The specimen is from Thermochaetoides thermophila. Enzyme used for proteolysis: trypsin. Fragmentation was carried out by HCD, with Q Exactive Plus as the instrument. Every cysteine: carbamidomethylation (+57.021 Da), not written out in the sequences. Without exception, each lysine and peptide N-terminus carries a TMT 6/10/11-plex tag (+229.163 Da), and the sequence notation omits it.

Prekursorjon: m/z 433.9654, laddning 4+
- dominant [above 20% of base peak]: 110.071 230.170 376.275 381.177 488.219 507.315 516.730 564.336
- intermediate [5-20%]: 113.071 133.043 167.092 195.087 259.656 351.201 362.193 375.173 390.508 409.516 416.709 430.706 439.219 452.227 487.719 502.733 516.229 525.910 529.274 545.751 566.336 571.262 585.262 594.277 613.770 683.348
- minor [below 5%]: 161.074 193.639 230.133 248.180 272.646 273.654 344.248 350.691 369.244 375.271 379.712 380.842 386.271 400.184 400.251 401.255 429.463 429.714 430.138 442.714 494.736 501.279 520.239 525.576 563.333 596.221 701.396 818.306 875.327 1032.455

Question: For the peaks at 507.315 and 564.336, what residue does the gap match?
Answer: Here the gap is 57.021, a match for glycine (G) with its residue mass of 57.021.

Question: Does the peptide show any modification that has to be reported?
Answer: No modification to report.

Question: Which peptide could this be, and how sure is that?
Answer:
1) RCPGCDGHGMK [99%]

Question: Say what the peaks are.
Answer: 376.275 -> y1, 507.315 -> y2, 564.336 -> y3, 701.396 -> y4, 351.201 -> y4^2, 379.712 -> y5^2, 545.751 -> y8^2, 594.277 -> y9^2, 386.271 -> b1, 193.639 -> b1^2, 273.654 -> b2^2, 350.691 -> b4^2, 430.706 -> b5^2, 488.219 -> b6^2, 1032.455 -> b7, 516.730 -> b7^2, 585.262 -> b8^2, 390.508 -> b8^3, 613.770 -> b9^2, 409.516 -> b9^3, 529.274 -> b2-NH3, 683.348 -> b4-NH3, 429.463 -> precursor-H2O^4, 429.714 -> precursor-NH3^4, 167.092 -> int(GH-CO), 195.087 -> int(GH), 430.138 -> int(PGCD), 110.071 -> H immonium, 133.043 -> C(cam) immonium, 230.170 -> tag ion